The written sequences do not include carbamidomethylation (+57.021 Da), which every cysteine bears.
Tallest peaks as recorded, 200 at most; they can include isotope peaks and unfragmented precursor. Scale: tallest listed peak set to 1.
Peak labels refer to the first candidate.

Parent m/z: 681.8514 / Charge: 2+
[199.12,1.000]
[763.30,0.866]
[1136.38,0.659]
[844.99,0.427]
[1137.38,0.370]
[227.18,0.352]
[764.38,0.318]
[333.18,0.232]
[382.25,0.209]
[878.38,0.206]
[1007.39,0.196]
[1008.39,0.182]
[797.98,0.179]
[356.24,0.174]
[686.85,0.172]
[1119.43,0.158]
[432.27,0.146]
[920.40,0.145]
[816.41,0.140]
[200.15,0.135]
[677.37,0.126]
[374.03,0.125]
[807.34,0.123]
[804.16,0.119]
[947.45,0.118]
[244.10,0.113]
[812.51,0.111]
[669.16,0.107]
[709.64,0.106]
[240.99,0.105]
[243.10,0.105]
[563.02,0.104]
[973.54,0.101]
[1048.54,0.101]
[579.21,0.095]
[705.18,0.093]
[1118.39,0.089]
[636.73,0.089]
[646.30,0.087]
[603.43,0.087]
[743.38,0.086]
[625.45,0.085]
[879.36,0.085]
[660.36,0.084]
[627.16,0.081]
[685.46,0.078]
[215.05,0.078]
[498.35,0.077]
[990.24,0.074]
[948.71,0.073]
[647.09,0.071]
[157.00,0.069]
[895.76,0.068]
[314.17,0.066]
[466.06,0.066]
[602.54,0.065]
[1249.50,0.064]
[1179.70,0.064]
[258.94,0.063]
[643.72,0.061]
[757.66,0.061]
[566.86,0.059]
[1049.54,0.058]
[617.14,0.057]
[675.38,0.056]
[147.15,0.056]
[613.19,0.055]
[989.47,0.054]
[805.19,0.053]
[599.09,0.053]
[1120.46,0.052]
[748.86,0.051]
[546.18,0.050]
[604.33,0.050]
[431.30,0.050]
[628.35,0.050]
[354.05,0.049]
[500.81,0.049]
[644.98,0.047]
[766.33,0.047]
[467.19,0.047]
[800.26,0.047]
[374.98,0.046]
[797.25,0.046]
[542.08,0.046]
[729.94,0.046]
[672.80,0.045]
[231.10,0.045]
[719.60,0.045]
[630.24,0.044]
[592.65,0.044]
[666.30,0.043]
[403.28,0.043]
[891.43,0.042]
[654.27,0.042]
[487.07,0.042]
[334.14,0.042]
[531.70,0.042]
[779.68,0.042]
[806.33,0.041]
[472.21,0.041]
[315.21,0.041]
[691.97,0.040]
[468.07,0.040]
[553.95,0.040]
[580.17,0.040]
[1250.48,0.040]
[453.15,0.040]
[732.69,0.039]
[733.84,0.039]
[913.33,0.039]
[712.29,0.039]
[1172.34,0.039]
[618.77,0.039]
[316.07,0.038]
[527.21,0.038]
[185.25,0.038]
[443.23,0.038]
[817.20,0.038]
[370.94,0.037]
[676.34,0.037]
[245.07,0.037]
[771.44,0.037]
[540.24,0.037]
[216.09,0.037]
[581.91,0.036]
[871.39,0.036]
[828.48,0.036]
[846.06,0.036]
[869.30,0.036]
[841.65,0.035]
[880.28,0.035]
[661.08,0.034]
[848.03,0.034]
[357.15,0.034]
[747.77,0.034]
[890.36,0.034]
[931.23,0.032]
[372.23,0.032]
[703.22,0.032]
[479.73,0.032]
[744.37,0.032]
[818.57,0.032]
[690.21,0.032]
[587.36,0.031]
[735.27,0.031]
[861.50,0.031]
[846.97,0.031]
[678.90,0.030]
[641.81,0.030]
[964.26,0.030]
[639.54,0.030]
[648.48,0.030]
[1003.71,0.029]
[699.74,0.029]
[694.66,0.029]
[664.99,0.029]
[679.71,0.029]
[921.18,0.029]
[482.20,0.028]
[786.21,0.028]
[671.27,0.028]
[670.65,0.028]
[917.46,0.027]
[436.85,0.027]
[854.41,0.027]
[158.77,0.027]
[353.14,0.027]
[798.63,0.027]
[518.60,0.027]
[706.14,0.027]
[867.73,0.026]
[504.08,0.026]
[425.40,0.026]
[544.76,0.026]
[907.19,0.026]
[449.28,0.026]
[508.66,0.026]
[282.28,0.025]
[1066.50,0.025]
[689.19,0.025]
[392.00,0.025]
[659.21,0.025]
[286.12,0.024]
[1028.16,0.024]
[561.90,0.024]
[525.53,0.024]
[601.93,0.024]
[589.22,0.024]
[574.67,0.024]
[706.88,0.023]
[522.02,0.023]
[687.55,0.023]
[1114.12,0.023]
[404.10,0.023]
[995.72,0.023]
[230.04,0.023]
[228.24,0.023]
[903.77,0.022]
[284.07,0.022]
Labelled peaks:
y1: 147.15
y2: 333.18
y3: 432.27
y4: 579.21
y5: 666.30
y6: 763.30
y6^2: 382.25
y7: 878.38
y8: 1007.39
y9: 1136.38
y10^2: 625.45
b2: 227.18
b3: 356.24
y8-H2O: 989.47
y9-NH3: 1119.43
b7-H2O: 766.33
a2: 199.12
b3 M+1: 357.15
y4 M+1: 580.17
y6 M+1: 764.38
y7 M+1: 879.36
y9-NH3 M+1: 1120.46
y9 M+1: 1137.38
Ranking:
- LLEEDPSFVWK	0.99
PTMs: none
Molecular formula: C65H95N13O19
Theoretical neutral mass: 1361.6867 Da
Error: +1.1 ppm
Matched intensity: 37%
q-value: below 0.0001
Protein: Translation elongation factor G (HMPREF0389_01086, D6GQW0)
Protein's organism: Filifactor alocis
Measured neutral mass: 1361.688 Da
Order not fixed by the main ion series: none

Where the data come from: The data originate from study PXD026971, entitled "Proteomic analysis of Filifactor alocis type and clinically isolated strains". Source species: Filifactor alocis. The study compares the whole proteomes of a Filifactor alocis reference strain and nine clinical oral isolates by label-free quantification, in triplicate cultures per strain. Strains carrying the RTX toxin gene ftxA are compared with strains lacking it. Experimental condition: material: cells; medium: fastidious anaerobe agar; time: 3 days; extract: tryptic digest (PreOmics iST). Digested with trypsin. Peptides were fragmented with HCD and the spectra were recorded on Orbitrap Fusion. The fragment scans are low resolution (about ±0.5 m/z).